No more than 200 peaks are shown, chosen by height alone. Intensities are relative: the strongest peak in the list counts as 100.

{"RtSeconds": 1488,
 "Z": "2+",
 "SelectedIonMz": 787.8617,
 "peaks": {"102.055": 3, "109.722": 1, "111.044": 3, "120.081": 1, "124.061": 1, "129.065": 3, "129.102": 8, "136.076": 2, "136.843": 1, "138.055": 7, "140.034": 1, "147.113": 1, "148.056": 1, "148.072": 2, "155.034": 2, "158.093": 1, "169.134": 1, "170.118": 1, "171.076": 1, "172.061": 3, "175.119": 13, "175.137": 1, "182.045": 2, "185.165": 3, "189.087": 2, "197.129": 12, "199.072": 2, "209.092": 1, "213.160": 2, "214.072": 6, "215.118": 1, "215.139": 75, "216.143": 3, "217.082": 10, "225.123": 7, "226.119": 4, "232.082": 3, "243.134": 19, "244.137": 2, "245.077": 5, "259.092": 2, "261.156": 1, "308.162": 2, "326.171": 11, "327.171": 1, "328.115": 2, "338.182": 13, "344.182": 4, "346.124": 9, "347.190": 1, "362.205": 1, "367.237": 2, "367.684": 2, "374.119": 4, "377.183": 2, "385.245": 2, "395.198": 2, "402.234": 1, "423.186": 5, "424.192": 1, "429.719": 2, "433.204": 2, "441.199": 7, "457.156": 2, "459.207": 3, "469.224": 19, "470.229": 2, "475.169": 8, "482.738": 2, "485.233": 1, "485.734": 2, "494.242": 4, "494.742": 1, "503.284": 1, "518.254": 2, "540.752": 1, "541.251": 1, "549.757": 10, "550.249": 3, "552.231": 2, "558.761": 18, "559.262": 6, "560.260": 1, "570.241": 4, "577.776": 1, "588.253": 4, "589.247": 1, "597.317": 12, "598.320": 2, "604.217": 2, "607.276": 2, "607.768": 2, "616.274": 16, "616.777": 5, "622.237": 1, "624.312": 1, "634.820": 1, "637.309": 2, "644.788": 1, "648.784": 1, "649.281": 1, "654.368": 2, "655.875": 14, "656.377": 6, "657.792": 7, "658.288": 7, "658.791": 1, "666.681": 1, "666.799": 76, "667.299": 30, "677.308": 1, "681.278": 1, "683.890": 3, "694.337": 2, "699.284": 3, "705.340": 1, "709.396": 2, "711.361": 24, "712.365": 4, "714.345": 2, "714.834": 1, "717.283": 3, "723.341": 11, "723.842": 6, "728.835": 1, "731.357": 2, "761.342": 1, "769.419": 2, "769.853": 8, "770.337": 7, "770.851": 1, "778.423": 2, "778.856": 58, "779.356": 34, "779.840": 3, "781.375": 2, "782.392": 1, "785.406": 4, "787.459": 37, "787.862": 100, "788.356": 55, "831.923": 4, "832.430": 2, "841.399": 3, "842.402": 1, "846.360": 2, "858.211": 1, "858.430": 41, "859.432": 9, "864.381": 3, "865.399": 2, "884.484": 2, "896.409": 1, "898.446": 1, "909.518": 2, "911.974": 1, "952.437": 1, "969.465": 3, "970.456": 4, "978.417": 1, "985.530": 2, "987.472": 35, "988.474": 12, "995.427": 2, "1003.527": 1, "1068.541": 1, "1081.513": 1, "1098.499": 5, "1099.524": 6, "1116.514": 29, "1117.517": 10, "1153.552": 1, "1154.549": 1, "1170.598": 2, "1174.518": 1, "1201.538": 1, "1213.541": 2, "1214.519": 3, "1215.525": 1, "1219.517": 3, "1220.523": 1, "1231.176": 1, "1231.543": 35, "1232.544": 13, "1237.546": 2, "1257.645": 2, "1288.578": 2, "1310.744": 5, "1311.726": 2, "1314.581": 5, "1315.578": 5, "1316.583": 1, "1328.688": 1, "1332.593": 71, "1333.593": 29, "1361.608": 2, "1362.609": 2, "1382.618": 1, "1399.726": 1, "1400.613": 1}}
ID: EITDEEFNKMYR [near certain]
Formula: C68H103N17O24S
Monoisotopic mass: 1573.7083 Da
Precursor error: +0.4 ppm
Backbone bonds with an ion: 11 of 11
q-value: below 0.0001
Species: Cellulophaga lytica
Precursor neutral mass: 1573.709 Da
Assigned peaks:
prec++ 787.862
y10++ 666.799
a2 215.139
y10 1332.593
prec-H2O++ 778.856
y6 858.430
y7 987.472
y9 1231.543
prec-H2O++ M+1 779.356
y10++ M+1 667.299
y8 1116.514
y10 M+1 1333.593
y5 711.361
y3 469.224
b2 243.134
y8++ 558.761
y9++ 616.274
y2 338.182
y9 M+1 1232.544
y1 175.119
y4 597.317
y7 M+1 988.474
y11++ 723.341
b3-H2O 326.171
internal TD 217.082
y8 M+1 1117.517
y8-H2O++ 549.757
internal TDE 346.124
y6 M+1 859.432
internal TDEE 475.169
b2-H2O 225.123
b4-H2O 441.199
y10-NH3++ 658.288
y10-H2O++ 657.792
y8++ M+1 559.262
y11++ M+1 723.842
y10-H2O M+1 1315.578
y9++ M+1 616.777
y8-H2O 1098.499
y10-H2O 1314.581
internal DE 245.077
b5-H2O 570.241
y7++ 494.242
b5 588.253
y5 M+1 712.365
internal DEE 374.119
b3 344.182
y8-NH3++ 550.249
a2 M+1 216.143
a1 102.055
b4 459.207
y7-H2O 969.465
y9-NH3 1214.519
b6-H2O 699.284
y6-NH3 841.399
internal EE 259.092
y5-NH3 694.337
b10 1237.546
y9-H2O 1213.541
internal TD-H2O 199.072
y3 M+1 470.229
y6++ 429.719
internal TD-CO 189.087
immonium Y 136.076
y4 M+1 598.320
b2 M+1 244.137
b7-H2O 846.360
internal TDE-H2O 328.115
y9-NH3 M+1 1215.525
immonium F 120.081
y10-H2O M+2 1316.583
a5 560.260
b11 1400.613
y6-NH3 M+1 842.402
y7++ M+1 494.742
b3-H2O M+1 327.171
y7-H2O++ 485.233
y11-NH3++ 714.834
y10-NH3++ M+1 658.791
y1-NH3 158.093
Probably mixed in: QVHGSQPMVAASANTVMTHIQR, charge 3, m/z 788.40; its peaks: b6 637.309, y5 654.368, y6 785.406, b8 865.399, y8 985.530, y10 1170.598, y11 1257.645

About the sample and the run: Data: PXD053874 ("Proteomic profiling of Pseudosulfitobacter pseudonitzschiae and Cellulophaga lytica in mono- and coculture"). The study covers Cellulophaga lytica and Pseudosulfitobacter pseudonitzschiae. The sample: material: cells from agar colonies; medium: RMAR agar (1.2% agar). Digested with trypsin. Tandem mass spectra were obtained on Orbitrap Exploris 480 by means of HCD fragmentation.